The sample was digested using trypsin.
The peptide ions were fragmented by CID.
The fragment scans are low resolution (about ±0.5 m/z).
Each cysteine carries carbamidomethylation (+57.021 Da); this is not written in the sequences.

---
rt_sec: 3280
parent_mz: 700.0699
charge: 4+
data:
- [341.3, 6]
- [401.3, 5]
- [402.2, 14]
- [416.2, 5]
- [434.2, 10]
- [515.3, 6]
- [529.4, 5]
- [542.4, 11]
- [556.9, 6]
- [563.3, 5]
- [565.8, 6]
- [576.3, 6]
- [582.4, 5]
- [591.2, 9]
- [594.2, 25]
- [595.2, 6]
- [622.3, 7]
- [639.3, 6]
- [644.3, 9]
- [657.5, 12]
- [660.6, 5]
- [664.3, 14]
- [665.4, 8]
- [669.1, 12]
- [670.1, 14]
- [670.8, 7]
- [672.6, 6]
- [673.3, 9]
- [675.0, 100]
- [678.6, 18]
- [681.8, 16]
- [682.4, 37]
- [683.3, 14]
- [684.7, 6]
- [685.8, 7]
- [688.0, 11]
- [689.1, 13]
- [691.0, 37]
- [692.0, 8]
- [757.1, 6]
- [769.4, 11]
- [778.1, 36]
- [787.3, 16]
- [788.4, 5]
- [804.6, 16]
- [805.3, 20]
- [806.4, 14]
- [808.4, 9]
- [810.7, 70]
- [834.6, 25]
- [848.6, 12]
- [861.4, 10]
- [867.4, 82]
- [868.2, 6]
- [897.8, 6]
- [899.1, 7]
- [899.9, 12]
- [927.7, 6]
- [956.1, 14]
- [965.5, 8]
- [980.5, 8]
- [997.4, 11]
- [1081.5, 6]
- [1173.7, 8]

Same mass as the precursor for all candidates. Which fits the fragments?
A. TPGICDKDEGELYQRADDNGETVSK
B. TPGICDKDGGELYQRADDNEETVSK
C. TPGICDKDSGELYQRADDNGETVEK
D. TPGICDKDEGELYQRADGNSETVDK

Candidate B: TPGICDKDGGELYQRADDNEETVSK. Tally of matched b and y ions: 13 for A, 19 for B, 10 for C and 12 for D.

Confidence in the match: 99%
Fragment matches: 416.2 (y4-18), 434.2 (y4), 529.4 (b5), 563.3 (y5), 565.8 (b11^2), 622.3 (b12^2), 644.3 (b6), 778.1 (y13^2), 810.7 (y21^3), 834.6 (y14^2), 867.4 (y23^3), 899.1 (y15^2), 927.7 (y16^2), 956.1 (y17^2), 1173.7 (b21-18^2)